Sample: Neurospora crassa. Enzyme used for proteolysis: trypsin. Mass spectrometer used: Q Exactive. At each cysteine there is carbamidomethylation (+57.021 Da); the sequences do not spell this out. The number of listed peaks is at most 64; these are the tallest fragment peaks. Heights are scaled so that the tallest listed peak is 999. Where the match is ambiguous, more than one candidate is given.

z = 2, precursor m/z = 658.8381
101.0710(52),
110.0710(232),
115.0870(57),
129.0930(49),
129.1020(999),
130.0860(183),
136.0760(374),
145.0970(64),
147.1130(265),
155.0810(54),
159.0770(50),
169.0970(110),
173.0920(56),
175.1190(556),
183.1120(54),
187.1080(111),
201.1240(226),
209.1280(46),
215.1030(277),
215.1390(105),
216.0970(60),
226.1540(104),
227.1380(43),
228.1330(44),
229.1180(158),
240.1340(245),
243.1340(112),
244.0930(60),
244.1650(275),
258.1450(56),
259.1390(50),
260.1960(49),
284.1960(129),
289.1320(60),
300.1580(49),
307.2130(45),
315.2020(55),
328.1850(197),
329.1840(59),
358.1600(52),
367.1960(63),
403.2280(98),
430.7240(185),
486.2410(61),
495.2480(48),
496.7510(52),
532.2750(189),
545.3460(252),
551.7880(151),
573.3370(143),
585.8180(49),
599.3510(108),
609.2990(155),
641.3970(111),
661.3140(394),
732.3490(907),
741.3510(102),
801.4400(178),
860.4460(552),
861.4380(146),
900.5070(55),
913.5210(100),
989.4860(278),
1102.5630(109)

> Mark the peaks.
732.3490 is y6+, 175.1190 is y1+, 860.4460 is y7+, 661.3140 is y5+, 989.4860 is y8+, 215.1030 is b2+, 240.1340 is EK-H2O internal, 201.1240 is DL-CO internal, 328.1850 is b3+, 532.2750 is y4+, 430.7240 is y7++, 229.1180 is DL internal, 609.2990 is y10++, 551.7880 is y9++, 243.1340 is LE internal, 187.1080 is a2+, 1102.5630 is y9+, 215.1390 is LE-CO internal, 403.2280 is y3+, 486.2410 is y8-H2O++, 258.1450 is EK internal, 358.1600 is y6-NH3++, 495.2480 is y8++

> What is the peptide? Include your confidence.
VDLEKAEEVER
Certainty: near certain
Could also be: none found

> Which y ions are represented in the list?
y1, y3, y4, y5, y6, y7, y8, y9 and y10.

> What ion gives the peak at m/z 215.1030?
The ion at m/z 215.1030 is b2+, corresponding to the first 2 residues (VD), charge 1+.

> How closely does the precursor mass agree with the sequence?
Calculation gives m/z 658.8383, hence an error of -0.2 ppm.

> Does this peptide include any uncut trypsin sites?
Yes; the enzyme missed 1, after K5.